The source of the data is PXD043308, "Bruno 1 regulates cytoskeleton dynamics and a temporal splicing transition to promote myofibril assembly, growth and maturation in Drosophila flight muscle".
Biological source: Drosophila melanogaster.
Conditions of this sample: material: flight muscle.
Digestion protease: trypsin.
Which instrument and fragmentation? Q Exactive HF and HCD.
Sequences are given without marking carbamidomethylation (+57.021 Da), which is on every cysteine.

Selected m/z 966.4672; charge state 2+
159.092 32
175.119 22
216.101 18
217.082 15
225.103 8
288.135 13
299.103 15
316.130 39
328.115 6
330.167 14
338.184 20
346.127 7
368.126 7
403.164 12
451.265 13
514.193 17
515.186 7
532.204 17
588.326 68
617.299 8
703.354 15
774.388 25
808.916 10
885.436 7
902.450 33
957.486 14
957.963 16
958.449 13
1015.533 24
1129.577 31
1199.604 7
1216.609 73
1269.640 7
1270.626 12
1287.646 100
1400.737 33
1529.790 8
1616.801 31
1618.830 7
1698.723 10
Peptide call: WESEIASNLQADHLYR
Match probability: 99%
Other possibilities: none in contention
Modifications: none | Molecular formula: C85H126N24O28 | Precursor error: +1.3 ppm | Matched intensity: 83% | Backbone bonds with an ion: 14 of 15 | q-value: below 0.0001 | Protein match: NADH dehydrogenase (ubiquinone) 23 kDa subunit (ND-23, Q9VF27) | Taxon: Drosophila melanogaster
Peaks accounted for: 159.09 imm. W | 175.12 y1 | 217.08 int ES | 288.14 a2 | 316.13 b2 | 328.12 int ESE-H2O | 330.17 int SEI | 338.18 y2 | 346.13 int ESE | 403.16 b3 | 451.27 y3 | 514.19 b4-H2O | 532.20 b4 | 588.33 y4 | 703.35 y5 | 774.39 y6 | 902.45 y7 | 957.96 precursor-NH3^2 | 1015.53 y8 | 1129.58 y9 | 1216.61 y10 | 1269.64 y11-H2O | 1270.63 y11-NH3 | 1287.65 y11 | 1400.74 y12 | 1616.80 y14